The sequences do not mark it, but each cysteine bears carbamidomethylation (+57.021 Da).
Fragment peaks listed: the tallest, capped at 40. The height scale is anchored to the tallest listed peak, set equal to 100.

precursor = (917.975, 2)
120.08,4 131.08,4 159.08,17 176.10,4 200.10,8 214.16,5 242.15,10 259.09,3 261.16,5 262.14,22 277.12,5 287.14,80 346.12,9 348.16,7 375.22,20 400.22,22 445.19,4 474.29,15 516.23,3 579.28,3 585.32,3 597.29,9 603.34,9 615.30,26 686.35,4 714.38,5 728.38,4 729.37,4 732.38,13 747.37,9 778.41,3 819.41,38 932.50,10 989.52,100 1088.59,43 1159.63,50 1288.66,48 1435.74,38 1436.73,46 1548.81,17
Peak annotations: 262.14 [y2+] | 375.22 [y3+] | 474.29 [y4+] | 603.34 [y5+] | 732.38 [y6+] | 819.41 [y7+] | 932.50 [y8+] | 989.52 [y9+] | 1088.59 [y10+] | 1159.63 [y11+] | 1288.66 [y12+] | 1435.74 [y13+] | 1548.81 [y14+] | 159.08 [b2+] | 287.14 [b3+] | 400.22 [b4+] | 747.37 [b7+] | 585.32 [y5-H2O+] | 131.08 [a2+] | 200.10 [int AQ] | 214.16 [int QI-CO] | 242.15 [int QI] | 259.09 [int EE] | 261.16 [int IF] | 277.12 [int FE] | 346.12 [int SEE] | 348.16 [int FEA] | 445.19 [int SEEV] | 120.08 [Imm-F] | 1436.73 [y13+ 13C]
Proposed peptides:
1. SAQIFEAVGLSEEVIDK | firm, 99%
PTMs: none; Monoisotopic mass: 1833.9360 Da; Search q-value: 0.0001; From protein: glutamate synthase (NADH) (LOC113502498, A0A7E5WIC2); Protein positions: 753-769; Measured neutral mass: 1833.935 Da

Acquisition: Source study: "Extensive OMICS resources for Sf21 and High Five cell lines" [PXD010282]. The study covers Spodoptera frugiperda and Trichoplusia ni. Sample details: strain: High Five; material: cells; extract: tryptic peptides, high pH reversed-phase prefractionated; method: MaxQuant Andromeda peak list, HCD FTMS. Protease for the digest: trypsin. Charge deconvolution was applied to those fragments whose charge was readable.